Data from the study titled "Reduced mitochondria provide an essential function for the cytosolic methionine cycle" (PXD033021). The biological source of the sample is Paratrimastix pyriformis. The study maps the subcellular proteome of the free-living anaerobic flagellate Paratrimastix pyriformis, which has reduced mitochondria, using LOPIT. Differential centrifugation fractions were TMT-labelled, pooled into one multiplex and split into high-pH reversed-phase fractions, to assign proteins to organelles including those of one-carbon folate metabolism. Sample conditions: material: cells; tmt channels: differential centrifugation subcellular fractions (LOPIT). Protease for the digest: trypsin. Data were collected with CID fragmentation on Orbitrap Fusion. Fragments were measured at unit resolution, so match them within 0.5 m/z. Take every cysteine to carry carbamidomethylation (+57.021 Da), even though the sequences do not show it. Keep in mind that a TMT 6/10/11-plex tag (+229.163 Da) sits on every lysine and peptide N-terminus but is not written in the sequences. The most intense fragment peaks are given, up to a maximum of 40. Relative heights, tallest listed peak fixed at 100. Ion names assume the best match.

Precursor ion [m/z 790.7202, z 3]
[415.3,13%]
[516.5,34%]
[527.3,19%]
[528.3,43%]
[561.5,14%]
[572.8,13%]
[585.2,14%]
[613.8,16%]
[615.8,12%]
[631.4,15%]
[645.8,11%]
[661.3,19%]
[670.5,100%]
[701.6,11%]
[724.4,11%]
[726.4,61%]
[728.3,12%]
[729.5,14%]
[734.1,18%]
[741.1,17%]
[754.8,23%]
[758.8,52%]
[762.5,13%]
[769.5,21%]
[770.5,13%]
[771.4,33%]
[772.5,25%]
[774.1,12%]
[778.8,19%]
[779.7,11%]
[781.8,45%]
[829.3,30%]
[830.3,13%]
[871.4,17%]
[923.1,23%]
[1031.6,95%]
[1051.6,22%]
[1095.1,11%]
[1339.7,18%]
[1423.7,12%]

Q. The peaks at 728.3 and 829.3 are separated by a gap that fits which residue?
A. Gap 101.0: threonine (T), residue mass 101.0.

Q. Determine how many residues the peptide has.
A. Number of residues: 19.

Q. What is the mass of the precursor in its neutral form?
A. It comes to 2369.139 Da, via (m/z − 1.00728) × 3.

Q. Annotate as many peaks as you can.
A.
734.1  y6
1031.6  y9 +PTV
516.5  y9++
572.8  y10++ +L
771.4  y14++
631.4  b3 +LQC
728.3  b4 +P
829.3  b5 +T
415.3  b5++
613.8  b9++
1339.7  b10 +L
670.5  b10++
769.5  b12++ +PT
923.1  b15++ +VHA
1051.6  b17++ +PC
1095.1  b18++ +S
762.5  y14-H2O++
661.3  b10-H2O++
830.3  b5 M+1

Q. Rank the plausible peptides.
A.
1. LQCPTPDGQLPTVHAPCSY (99%)

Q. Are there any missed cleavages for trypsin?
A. Zero.